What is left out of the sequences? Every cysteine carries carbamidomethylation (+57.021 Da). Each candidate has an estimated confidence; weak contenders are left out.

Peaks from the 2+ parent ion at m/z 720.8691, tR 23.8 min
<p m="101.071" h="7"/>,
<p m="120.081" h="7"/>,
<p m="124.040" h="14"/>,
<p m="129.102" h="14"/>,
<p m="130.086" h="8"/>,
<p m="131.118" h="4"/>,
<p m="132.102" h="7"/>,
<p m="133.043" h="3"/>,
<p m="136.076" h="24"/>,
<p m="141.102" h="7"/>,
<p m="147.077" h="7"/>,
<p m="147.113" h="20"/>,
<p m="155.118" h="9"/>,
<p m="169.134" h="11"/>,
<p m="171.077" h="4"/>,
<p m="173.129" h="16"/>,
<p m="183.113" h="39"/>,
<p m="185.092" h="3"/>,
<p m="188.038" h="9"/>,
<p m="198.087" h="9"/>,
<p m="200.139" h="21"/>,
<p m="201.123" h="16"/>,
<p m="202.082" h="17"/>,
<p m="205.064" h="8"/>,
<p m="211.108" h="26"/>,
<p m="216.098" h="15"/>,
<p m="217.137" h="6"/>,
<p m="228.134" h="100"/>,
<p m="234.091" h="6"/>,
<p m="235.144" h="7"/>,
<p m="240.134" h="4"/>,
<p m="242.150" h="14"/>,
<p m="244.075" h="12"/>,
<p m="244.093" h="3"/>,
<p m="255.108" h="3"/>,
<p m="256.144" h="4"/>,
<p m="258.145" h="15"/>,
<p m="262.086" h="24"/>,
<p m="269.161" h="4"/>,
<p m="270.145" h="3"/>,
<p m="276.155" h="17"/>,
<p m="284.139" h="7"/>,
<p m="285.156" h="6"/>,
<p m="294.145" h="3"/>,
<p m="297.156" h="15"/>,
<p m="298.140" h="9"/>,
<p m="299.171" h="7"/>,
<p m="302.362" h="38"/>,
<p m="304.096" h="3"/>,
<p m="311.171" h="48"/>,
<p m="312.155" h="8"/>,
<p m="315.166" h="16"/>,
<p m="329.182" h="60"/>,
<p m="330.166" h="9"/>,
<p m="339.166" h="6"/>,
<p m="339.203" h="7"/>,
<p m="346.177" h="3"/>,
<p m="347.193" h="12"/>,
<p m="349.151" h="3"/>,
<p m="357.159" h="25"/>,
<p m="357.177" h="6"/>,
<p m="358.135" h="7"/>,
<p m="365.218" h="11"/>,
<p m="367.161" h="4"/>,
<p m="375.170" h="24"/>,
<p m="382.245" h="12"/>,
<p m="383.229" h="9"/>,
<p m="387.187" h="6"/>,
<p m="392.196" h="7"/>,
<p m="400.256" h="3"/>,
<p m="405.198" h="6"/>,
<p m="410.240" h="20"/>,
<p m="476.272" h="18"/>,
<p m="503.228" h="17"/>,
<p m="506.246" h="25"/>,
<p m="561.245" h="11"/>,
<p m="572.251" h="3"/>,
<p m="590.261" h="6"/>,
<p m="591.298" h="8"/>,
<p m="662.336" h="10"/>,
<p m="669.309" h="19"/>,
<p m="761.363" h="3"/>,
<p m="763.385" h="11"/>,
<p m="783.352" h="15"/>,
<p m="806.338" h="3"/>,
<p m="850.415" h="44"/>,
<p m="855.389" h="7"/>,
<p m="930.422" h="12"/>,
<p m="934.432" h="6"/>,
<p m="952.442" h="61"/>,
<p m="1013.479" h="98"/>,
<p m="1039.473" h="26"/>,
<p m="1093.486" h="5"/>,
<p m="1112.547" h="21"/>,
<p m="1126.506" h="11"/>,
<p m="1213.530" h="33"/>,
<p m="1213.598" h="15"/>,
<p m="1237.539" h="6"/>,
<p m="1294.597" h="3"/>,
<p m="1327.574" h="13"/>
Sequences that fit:
1. LNTVYSTADSIEK, very high, 99%
Modifications: none; Molecular formula: C62H101N15O24; Precursor mass error: +6.4 ppm; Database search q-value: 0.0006; Protein match: Alanine dehydrogenase (ald, A0A131MLB3); Taxon: Legionella pneumophila; Measured neutral mass: 1439.724 Da
Identified fragments: 129.102 is y1-H2O | 130.086 is y1-NH3 | 136.076 is Imm-Y | 147.113 is y1 | 173.129 is internal TV-CO | 183.113 is internal TV-H2O | 198.087 is internal NT-H2O | 200.139 is a2 | 201.123 is internal TV | 211.108 is b2-NH3 | 216.098 is internal NT | 228.134 is b2 | 258.145 is y2-H2O | 276.155 is y2 | 297.156 is internal NTV-H2O | 311.171 is b3-H2O | 312.155 is b3-NH3 | 315.166 is internal NTV | 329.182 is b3 | 330.166 is internal SIE | 387.187 is internal ADSI | 410.240 is b4-H2O | 476.272 is y4 | 591.298 is y5 | 662.336 is y6 | 763.385 is y7 | 1013.479 is y9 | 1112.547 is y10 | 1213.598 is y11

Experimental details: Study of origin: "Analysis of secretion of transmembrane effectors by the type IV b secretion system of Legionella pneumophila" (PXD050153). The origin of the sample is Legionella pneumophila. The protease here was trypsin. Setup: Q Exactive, HCD.